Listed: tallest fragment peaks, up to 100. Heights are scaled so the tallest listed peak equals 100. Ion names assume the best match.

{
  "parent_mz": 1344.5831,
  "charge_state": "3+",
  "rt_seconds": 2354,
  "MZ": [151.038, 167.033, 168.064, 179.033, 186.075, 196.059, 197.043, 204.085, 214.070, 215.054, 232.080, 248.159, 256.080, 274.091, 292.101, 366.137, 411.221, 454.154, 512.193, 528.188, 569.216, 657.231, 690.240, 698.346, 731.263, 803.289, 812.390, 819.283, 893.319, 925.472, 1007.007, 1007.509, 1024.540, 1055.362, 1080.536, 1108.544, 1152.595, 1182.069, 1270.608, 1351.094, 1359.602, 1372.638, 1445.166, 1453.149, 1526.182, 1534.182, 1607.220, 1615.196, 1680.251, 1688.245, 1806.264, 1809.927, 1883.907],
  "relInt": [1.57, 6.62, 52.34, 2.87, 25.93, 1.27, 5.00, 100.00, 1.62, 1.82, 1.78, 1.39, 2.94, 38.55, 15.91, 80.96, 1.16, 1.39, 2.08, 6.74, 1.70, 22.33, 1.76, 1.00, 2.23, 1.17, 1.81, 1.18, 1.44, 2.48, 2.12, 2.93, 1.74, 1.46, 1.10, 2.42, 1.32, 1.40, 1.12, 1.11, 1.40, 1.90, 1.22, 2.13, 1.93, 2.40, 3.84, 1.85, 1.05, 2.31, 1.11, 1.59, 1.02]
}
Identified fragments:
ion	m/z
oxonium HexNAc-2H2O	168.064
oxonium HexNAc-H2O	186.075
oxonium HexNAc	204.085
y_2	248.159
oxonium NeuAc-H2O	274.091
oxonium NeuAc	292.101
oxonium HexHexNAc	366.137
y_3	411.221
oxonium HexHexNAcFuc	512.193
oxonium Hex2HexNAc	528.188
oxonium HexHexNAcNeuAc	657.231
y_5	698.346
y_6	812.390
y_7	925.472
Y1²⁺	1007.007
y_8-NH3	1007.509
y_8	1024.540
Y2²⁺	1108.544
y_9	1152.595
Y4²⁺	1270.608
Y0	1809.927
Proposed sequence: LN[Glycan:HexNAc4Hex6Fuc1NeuAc1]DTTLQVLNTWYTK
Assignment confidence: 90%
Chemical formula: C167H267N25O88
Calculated monoisotopic mass: 4030.7186 Da
Precursor mass error: +2.2 ppm
Intensity explained: 85%
Bond coverage: 7 of 14
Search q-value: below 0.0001

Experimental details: Protein digestion was performed with trypsin. MS/MS fragmentation: HCD.